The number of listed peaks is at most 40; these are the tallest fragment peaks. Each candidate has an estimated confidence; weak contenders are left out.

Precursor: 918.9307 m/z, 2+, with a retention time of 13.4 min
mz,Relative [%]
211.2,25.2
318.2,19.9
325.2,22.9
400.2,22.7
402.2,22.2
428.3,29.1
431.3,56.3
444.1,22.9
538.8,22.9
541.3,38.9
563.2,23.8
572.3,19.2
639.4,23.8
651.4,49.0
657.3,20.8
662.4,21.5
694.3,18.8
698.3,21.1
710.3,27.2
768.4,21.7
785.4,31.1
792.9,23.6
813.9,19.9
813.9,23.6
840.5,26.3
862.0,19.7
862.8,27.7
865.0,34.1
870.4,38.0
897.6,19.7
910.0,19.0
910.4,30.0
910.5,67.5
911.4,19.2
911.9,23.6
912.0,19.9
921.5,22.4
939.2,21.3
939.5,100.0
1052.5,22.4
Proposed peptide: PLNSEDEISNSGYLGNK
Confidence: high
PTMs: none
Matched intensity: 45%
Bonds covered: 9 of 16
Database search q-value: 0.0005
Precursor neutral mass: 1835.847 Da
Identified fragments:
211.2 → b2
318.2 → y3
325.2 → b3
431.3 → y4
541.3 → b5
639.4 → b6-NH3
651.4 → y6
768.4 → b7-NH3
785.4 → b7
813.9 → y15++
870.4 → y16++
910.0 → parent-H2O++
921.5 → y9-H2O
939.5 → y9
1052.5 → y10

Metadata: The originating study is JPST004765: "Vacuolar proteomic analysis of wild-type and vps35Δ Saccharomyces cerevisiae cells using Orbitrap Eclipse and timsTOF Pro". Derived from Saccharomyces cerevisiae. Vacuoles isolated from stationary-phase yeast cells; label-free LC-MS/MS acquired on Orbitrap Eclipse and timsTOF Pro for cross-validation. Conditions of this sample: strain: BY4741; material: isolated vacuoles; genotype: vps35 deletion; time: stationary phase. The digestion used trypsin. Fragment masses are of low resolution, good to about 0.5 m/z.